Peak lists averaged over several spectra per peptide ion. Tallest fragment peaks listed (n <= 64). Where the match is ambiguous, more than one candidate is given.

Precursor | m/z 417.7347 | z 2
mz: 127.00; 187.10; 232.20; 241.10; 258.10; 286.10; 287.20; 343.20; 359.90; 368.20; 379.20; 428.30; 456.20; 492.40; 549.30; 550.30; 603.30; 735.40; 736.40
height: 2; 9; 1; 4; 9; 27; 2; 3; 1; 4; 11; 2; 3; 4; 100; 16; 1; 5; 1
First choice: VWGLFGR (prob. 0.99)
Modified residues: none | Molecular formula: C41H59N11O8 | Theoretical neutral mass: 833.4548 Da | Intensity explained: 91% | Residues the ladder does not order: G6-R7
Peaks accounted for: 232.20 -> y2; 258.10 -> a2; 286.10 -> b2; 343.20 -> b3; 368.20 -> y6++; 379.20 -> y3; 428.30 -> a4; 456.20 -> b4; 492.40 -> y4; 549.30 -> y5; 550.30 -> y5 M+1; 603.30 -> b5; 735.40 -> y6; 736.40 -> y6 M+1

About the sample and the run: The sample under study is from Schizosaccharomyces pombe. Peptides were fragmented with CID. Fragment m/z values are accurate only to about 0.5.